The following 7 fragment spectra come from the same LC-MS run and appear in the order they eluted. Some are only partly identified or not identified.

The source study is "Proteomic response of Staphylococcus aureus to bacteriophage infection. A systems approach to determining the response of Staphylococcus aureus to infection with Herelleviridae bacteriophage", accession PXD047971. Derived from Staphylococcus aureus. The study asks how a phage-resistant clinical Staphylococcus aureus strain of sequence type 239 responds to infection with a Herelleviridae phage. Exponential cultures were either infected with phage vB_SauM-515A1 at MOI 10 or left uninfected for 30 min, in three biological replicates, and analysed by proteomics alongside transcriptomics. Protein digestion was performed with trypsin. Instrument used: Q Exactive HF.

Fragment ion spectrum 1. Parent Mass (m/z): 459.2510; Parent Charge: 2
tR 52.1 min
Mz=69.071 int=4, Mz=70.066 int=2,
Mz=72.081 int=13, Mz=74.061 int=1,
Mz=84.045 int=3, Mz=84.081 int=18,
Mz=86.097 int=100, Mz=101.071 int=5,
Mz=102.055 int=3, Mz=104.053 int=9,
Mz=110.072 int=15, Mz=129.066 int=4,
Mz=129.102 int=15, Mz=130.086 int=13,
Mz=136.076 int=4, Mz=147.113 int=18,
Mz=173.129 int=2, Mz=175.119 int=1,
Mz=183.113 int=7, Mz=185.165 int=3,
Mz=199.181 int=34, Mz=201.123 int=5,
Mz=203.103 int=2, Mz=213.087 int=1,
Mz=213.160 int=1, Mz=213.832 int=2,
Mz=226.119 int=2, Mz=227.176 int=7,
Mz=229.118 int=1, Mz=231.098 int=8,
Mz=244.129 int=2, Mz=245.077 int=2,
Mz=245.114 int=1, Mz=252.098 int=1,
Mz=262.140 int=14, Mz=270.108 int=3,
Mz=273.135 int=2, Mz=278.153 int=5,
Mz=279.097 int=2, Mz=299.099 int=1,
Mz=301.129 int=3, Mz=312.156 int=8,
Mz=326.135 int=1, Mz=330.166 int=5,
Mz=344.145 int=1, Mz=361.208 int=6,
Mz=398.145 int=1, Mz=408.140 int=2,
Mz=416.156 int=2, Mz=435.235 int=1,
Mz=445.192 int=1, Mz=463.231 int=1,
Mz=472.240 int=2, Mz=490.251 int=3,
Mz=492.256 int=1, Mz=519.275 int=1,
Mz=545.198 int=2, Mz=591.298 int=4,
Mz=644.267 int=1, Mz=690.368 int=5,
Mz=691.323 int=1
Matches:
#1 ILGN[Deamidated]GSLDK, highly likely
Modifications: deamidation on N4
Calculated monoisotopic mass: 916.4866 Da
Source protein: Large ribosomal subunit protein uL15 (rplO, P0A0F5)
Protein's organism: Staphylococcus aureus
Marked peaks: 84.081 -> immonium K-NH3, 86.097 -> immonium L/I, 129.102 -> y1-H2O, 130.086 -> y1-NH3, 147.113 -> y1, 173.129 -> internal SL-CO, 183.113 -> internal SL-H2O, 199.181 -> a2, 201.123 -> internal SL, 227.176 -> b2, 229.118 -> internal LD, 244.129 -> y2-H2O, 245.114 -> y2-NH3, 262.140 -> y2, 519.275 -> y5, 691.323 -> y7

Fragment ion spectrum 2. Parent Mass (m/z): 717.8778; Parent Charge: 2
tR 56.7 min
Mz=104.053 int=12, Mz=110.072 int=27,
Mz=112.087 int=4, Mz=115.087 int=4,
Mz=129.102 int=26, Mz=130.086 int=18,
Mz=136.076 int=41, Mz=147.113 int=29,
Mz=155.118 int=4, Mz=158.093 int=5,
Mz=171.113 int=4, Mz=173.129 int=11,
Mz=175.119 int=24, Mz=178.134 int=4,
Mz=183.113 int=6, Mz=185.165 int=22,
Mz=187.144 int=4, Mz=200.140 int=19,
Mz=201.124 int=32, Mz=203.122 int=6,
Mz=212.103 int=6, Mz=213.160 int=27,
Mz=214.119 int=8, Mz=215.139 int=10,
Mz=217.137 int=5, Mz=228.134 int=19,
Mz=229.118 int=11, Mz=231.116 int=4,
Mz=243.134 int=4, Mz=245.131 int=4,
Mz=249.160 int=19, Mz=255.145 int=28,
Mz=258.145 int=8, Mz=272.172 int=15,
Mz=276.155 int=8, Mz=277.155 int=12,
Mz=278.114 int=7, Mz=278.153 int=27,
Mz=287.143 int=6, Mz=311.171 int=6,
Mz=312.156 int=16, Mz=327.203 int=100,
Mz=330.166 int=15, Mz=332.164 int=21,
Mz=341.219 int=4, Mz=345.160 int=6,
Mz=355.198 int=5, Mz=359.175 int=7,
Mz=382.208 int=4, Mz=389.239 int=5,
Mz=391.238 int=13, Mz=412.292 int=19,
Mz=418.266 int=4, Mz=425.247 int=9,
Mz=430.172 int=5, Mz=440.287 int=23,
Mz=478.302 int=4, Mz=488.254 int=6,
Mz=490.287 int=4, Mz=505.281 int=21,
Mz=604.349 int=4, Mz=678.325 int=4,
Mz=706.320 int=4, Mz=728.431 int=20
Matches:
#1 IYYEHPNVASIK via the M+1 peak, less likely
Marked peaks: 110.072 -> immonium H, 129.102 -> y1-H2O, 130.086 -> y1-NH3, 136.076 -> immonium Y, 147.113 -> y1, 249.160 -> a2, 258.145 -> internal VAS, 277.155 -> b2, 311.171 -> internal PNV, 382.208 -> internal PNVA, 418.266 -> y4, 430.172 -> internal YEH, 678.325 -> a5, 706.320 -> b5, 728.431 -> y7

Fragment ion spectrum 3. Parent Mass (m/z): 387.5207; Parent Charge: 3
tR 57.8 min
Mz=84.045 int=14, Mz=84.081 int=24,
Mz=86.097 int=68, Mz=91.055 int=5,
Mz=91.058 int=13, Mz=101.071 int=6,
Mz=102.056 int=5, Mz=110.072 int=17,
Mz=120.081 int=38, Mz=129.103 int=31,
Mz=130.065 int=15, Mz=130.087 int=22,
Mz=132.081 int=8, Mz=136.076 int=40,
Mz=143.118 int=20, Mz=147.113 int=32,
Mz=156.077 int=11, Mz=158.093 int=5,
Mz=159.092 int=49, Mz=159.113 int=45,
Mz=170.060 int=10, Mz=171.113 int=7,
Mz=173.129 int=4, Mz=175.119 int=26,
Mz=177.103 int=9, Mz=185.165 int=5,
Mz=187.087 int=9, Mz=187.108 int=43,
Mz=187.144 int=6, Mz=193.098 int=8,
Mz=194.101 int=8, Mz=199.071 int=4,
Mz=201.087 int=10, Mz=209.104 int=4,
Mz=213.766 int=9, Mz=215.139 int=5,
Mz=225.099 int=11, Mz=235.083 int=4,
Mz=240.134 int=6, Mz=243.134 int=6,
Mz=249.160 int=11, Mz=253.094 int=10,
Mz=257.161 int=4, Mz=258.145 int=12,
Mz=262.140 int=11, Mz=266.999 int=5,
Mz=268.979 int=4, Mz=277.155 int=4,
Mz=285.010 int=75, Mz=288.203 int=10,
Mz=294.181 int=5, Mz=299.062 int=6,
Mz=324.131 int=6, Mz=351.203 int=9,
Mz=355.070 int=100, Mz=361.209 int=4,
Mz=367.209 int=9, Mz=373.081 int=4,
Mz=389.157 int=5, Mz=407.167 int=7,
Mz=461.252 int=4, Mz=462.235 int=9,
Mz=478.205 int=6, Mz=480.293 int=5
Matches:
#1 N[Deamidated]HATAWQGFK, almost certain
Modifications: deamidation on N1
Calculated monoisotopic mass: 1159.5411 Da
Source protein: Formate acetyltransferase (pflB, Q99WZ7)
Protein's organism: Staphylococcus aureus
Marked peaks: 84.045 -> immonium Q-NH3, 84.081 -> immonium K-NH3, 101.071 -> immonium Q, 110.072 -> immonium H, 120.081 -> immonium F, 129.103 -> y1-H2O, 130.087 -> y1-NH3, 147.113 -> y1, 159.092 -> immonium W, 225.099 -> a2, 235.083 -> b2-H2O, 240.134 -> y4^2+, 253.094 -> b2, 277.155 -> y2-NH3, 294.181 -> y2, 324.131 -> b3, 351.203 -> y3, 407.167 -> b4-H2O, 461.252 -> y4-H2O, 462.235 -> y4-NH3, 478.205 -> b5-H2O

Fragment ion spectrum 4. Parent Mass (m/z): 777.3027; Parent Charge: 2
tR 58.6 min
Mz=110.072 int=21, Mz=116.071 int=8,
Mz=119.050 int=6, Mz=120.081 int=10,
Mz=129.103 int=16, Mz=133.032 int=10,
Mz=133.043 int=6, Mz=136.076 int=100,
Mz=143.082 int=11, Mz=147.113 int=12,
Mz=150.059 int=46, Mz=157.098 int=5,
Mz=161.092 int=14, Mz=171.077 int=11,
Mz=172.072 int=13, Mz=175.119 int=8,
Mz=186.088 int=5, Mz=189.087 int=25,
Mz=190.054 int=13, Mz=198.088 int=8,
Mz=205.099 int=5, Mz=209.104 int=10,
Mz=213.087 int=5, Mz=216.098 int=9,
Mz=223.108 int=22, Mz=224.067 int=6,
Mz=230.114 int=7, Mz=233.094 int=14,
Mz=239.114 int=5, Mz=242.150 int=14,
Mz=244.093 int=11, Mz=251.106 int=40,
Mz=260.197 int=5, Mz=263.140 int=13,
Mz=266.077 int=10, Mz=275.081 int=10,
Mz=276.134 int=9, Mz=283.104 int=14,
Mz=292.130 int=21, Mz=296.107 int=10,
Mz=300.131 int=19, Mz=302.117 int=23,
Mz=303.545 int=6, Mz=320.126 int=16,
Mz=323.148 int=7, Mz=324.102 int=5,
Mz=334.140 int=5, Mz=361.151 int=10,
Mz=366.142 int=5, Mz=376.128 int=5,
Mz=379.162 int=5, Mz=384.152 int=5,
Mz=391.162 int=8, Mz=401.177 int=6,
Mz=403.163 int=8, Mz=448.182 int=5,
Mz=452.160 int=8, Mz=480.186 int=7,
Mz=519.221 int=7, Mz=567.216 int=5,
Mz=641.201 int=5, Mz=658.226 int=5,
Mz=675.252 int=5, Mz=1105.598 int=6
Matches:
#1 NGQTNC[Carbamidomethyl]YQSYSTM, almost certain
Modifications: carbamidomethylation on C6
Calculated monoisotopic mass: 1552.5922 Da
Source protein: Ribonuclease pancreatic (RNASE1, P61823)
Protein's organism: Bos taurus
Marked peaks: 133.043 -> immonium C(cam), 136.076 -> immonium Y, 150.059 -> y1, 172.072 -> b2, 233.094 -> y2-H2O, 251.106 -> y2, 283.104 -> b3-NH3, 300.131 -> b3, 320.126 -> y3-H2O, 361.151 -> internal YQS-H2O, 376.128 -> internal TNC[Carbamidomethyl], 379.162 -> internal YQS, 384.152 -> b4-NH3, 401.177 -> b4, 452.160 -> internal C[Carbamidomethyl]YQ, 658.226 -> b6-NH3, 675.252 -> b6

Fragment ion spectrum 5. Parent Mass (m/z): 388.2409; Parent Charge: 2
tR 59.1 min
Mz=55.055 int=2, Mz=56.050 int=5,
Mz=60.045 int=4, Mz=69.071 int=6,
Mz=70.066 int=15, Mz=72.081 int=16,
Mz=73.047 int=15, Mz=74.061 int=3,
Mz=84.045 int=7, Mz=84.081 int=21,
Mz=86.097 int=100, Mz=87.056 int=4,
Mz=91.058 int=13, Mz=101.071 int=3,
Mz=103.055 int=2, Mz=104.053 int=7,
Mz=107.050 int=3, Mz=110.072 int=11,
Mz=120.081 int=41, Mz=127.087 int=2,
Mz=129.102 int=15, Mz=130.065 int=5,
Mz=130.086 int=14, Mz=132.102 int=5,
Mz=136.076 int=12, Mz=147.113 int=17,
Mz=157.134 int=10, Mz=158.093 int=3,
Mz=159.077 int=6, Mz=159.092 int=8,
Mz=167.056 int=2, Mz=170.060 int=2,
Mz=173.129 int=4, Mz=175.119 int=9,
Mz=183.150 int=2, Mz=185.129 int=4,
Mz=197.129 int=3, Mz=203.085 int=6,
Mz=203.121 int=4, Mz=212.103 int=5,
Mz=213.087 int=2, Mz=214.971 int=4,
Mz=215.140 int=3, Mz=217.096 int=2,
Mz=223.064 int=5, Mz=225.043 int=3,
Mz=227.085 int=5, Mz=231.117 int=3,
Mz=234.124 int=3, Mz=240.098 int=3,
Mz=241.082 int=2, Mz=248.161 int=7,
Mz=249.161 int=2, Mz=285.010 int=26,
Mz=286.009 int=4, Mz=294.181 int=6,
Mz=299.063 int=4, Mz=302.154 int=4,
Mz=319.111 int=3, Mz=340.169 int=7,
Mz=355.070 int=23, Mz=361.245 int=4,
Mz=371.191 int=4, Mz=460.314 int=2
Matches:
#1 IAMVLTK, more likely than not
Marked peaks: 72.081 -> immonium V, 74.061 -> immonium T, 84.081 -> immonium K-NH3, 86.097 -> immonium L/I, 104.053 -> immonium M, 129.102 -> y1-H2O, 130.086 -> y1-NH3, 147.113 -> y1, 157.134 -> a2, 185.129 -> b2, 248.161 -> y2, 302.154 -> internal AMV, 361.245 -> y3, 460.314 -> y4

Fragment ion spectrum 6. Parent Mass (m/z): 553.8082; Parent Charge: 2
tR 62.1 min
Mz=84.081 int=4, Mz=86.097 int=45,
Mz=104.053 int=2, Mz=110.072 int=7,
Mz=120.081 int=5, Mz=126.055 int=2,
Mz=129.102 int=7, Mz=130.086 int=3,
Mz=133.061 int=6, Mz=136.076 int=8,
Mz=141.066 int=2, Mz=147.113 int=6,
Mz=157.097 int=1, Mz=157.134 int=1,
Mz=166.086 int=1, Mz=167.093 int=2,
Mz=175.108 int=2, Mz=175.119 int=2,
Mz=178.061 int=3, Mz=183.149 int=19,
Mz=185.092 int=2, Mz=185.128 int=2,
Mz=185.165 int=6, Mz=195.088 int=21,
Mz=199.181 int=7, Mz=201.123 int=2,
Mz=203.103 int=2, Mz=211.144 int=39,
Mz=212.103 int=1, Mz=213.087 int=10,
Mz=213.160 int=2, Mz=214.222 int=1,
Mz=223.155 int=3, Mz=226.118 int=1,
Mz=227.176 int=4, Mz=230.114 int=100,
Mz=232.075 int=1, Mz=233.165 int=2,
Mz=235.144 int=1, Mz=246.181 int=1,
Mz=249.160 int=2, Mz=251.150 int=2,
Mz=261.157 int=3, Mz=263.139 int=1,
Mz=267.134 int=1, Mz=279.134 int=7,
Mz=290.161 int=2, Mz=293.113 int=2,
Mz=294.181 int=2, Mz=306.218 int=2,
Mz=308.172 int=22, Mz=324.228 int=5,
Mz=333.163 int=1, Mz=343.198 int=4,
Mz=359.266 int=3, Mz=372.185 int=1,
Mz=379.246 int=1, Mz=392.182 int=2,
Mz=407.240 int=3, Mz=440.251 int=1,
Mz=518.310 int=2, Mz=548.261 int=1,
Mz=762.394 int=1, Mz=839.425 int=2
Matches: not identified

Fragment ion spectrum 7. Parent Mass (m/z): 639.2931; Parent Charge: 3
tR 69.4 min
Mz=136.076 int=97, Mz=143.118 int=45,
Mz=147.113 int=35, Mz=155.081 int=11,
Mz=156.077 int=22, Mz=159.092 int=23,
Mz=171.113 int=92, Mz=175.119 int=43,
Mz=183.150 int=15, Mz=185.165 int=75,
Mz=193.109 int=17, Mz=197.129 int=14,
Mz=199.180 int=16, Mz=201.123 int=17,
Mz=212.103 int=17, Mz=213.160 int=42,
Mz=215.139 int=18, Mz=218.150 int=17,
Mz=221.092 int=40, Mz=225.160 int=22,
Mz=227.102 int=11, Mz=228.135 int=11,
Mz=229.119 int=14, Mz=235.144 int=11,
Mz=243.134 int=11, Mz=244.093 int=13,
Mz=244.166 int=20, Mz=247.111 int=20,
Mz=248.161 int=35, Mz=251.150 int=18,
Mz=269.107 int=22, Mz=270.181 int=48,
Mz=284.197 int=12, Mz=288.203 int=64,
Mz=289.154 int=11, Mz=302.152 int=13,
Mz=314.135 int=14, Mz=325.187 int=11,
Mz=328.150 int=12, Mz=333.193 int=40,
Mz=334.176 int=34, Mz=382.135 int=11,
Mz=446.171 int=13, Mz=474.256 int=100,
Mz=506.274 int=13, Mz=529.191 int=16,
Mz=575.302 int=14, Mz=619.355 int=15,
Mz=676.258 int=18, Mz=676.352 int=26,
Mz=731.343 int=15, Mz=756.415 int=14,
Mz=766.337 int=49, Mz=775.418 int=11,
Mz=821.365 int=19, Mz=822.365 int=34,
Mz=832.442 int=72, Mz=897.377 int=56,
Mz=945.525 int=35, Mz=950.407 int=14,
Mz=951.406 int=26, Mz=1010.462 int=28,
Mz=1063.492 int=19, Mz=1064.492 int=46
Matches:
#1 MQDAITAVAGASSNTNHPM, about even
Marked peaks: 247.111 -> y2, 446.171 -> b4, 731.343 -> b7